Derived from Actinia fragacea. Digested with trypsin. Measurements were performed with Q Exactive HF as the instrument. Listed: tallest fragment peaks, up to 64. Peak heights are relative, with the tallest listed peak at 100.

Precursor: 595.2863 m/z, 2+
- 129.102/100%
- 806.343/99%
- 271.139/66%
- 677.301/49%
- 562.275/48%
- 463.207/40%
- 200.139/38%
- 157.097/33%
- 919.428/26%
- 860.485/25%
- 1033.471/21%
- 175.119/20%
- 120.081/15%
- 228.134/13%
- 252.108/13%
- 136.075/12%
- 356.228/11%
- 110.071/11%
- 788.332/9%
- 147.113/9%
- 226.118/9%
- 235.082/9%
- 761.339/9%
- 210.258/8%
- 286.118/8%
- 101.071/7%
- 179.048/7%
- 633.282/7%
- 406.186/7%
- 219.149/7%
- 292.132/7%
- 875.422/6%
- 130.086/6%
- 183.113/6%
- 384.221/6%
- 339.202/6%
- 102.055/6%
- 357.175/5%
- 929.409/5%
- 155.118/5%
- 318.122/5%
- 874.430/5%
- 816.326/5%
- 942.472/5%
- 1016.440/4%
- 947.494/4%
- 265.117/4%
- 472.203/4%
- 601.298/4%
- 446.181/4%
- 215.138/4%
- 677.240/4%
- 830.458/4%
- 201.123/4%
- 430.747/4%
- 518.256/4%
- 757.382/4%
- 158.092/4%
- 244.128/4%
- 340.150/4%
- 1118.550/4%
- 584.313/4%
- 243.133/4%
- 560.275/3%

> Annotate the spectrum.
y1+ +R: 175.119
y3+ +AC(+57.02): 406.186
y4+ +G: 463.207
y5+ +V: 562.275
y6+ +D: 677.301
y7+ +E: 806.343
y8+ +I: 919.428
y9+ +N: 1033.471
b2+ +GV: 157.097
b3+ +N: 271.139
b4+ +I: 384.221
y1-NH3+: 158.092
y2-NH3+: 318.122
y4-NH3+: 446.181
y7-H2O+: 788.332
y9-NH3+: 1016.440
a2+: 129.102
a4+: 356.228
int. NI-CO: 200.139
int. IE-CO: 215.138
int. NI: 228.134
int. IE: 243.133
int. NIE: 357.175
int. NIED: 472.203
imm(E): 102.055

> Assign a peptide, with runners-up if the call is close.
GVNIEDVGAC(+57.02)R
Match confidence: 99%
Looks chimeric with: NHQSVVDKLQDEVDR, charge 3, m/z 594.63; its peaks: b2+ 252.108, y4+ 518.256, y5+ 633.282, y6+ 761.339, y7+ 874.430